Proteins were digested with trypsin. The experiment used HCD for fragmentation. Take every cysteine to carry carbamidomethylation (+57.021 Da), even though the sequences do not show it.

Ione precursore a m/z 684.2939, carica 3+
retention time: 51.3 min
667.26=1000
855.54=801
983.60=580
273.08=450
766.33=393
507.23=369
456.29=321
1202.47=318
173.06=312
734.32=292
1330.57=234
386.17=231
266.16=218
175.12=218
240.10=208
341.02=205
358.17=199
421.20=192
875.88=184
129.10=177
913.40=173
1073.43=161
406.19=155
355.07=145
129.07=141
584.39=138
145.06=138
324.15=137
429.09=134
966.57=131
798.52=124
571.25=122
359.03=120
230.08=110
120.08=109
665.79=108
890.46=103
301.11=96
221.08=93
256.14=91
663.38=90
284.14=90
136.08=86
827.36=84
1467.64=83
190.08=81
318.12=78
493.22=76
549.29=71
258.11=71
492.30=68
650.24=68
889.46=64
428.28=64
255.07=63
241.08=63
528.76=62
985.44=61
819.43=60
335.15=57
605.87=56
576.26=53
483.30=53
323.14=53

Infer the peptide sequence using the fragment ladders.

The neutral mass calculated from the precursor m/z 684.2939 and charge 3+ is 2049.860 Da.

Stepping through the y ions from the C-terminus, beginning from water plus a proton (19.018):
y1 175.12: +156.10 = R
y2 335.15: +160.03 = C(+57.02)
y3 406.19: +71.04 = A
y4 507.23: +101.04 = T
y5 667.26: +160.03 = C(+57.02)
y6 766.33: +99.07 = V
y7 913.40: +147.07 = F
y8 1073.43: +160.03 = C(+57.02)
y9 1202.47: +129.04 = E
y10 1330.57: +128.10 = K
y11 1467.64: +137.07 = H
Taking the last y ion from MH+ leaves 583.23 = unidentified residues

The b series is read from the N-terminus and starts from a proton (1.007):
b(n) 173.06: +172.05 = a gap that fits D + G (order open)
b(n) 301.11: +128.05 = Q

The complement of y 1467.64 lies 283.12 from b 301.11: a gap that fits P + W (order open)

What the steps support is [172.05 Da]Q[283.12 Da]HKECFVCTACR; they leave the rest open.

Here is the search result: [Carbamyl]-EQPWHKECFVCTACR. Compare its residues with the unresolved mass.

172.05 = [Carbamyl]-E (calculated 172.048)
283.12 = PW (calculated 283.132)
The peptide's calculated mass is 2049.861 Da.

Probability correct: 99%
Fragment ions: 120.08 is F immonium, 145.06 is a1, 173.06 is b1, 175.12 is y1, 256.14 is internal PW-CO, 266.16 is internal HK, 284.14 is internal PW, 301.11 is b2, 318.12 is y2-NH3, 324.15 is internal WH, 335.15 is y2, 406.19 is y3, 421.20 is internal PWH, 507.23 is y4, 549.29 is internal PWHK, 650.24 is y5-NH3, 665.79 is y10²⁺, 667.26 is y5, 734.32 is y11²⁺, 766.33 is y6, 827.36 is y12²⁺, 875.88 is y13²⁺, 913.40 is y7, 1073.43 is y8, 1202.47 is y9, 1330.57 is y10, 1467.64 is y11